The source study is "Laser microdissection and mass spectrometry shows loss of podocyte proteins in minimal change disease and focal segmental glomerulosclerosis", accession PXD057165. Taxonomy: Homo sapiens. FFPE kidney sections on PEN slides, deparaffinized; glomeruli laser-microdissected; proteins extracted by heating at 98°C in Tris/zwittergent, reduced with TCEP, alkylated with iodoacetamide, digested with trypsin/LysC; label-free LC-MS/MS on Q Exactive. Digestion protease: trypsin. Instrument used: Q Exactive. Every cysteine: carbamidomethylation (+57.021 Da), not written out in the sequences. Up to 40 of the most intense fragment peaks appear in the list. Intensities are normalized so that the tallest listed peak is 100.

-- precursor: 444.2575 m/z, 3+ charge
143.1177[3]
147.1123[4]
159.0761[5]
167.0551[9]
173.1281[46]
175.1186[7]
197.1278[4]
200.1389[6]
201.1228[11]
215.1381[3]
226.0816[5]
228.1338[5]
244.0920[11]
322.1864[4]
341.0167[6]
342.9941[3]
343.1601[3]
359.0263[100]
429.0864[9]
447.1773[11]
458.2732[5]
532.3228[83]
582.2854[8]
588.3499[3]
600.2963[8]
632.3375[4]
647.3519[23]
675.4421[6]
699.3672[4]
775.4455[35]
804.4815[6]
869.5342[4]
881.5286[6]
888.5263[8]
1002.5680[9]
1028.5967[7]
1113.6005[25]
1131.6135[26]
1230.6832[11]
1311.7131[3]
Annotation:
147.1123 y1 +K
675.4421 y6
804.4815 y7 +E
159.0761 a2
Ranking:
- DALNIETAIK(+14.02)TK, 0.35
Precursor neutral mass: 1329.751 Da